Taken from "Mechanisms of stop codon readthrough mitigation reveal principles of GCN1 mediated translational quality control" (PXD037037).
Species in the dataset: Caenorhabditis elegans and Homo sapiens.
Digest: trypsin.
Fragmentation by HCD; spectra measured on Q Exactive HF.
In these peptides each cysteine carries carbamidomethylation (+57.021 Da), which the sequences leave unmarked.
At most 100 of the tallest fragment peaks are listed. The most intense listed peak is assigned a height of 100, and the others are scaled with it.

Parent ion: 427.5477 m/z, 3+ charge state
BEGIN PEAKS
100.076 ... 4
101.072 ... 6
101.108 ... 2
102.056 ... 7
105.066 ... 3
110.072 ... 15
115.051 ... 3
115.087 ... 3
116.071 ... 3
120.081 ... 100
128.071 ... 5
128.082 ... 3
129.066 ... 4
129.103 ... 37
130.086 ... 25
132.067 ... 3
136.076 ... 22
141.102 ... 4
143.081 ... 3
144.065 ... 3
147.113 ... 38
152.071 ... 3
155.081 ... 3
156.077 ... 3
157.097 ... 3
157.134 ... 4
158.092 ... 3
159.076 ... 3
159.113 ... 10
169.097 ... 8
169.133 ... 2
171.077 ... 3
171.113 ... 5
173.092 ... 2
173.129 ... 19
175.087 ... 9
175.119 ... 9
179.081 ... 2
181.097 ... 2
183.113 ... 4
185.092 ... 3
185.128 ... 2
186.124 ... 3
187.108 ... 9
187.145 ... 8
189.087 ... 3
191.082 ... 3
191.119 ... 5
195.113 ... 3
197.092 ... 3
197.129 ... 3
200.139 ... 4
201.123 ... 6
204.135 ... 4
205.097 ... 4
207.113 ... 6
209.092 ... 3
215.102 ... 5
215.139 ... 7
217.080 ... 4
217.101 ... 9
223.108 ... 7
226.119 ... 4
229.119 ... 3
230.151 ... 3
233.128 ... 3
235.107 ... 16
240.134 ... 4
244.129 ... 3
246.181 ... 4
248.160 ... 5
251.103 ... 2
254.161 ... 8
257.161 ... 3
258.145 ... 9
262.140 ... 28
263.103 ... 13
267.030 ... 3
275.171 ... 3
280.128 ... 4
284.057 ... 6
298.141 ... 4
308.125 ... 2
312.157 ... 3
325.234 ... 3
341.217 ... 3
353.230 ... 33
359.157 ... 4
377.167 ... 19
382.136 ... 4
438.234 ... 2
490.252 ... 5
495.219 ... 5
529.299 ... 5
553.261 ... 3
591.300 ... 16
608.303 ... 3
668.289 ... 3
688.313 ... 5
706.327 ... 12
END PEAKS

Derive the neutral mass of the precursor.
1279.621 Da; that is (m/z − 1.00728) times 3.

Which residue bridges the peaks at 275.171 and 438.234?
gap=163.063; residue=tyrosine (Y); residue mass=163.063

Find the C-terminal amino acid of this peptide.
Lysine, K.

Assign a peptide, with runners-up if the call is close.
RPVPYDDYQK - 0.99

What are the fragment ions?
101.072: immonium Q, 101.108: immonium K, 129.103: y1-18, 130.086: y1-17, 136.076: immonium Y, 147.113: y1, 254.161: b2, 257.161: y2-18, 258.145: y2-17, 275.171: y2, 325.234: a3, 353.230: b3, 438.234: y3, 495.219: b8-17^2, 553.261: y4, 668.289: y5

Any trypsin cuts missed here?
No site was missed.

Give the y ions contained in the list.
y1, y2, y3, y4 and y5.

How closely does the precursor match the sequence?
The m/z calculates to 427.5472, so the error is +1.2 ppm.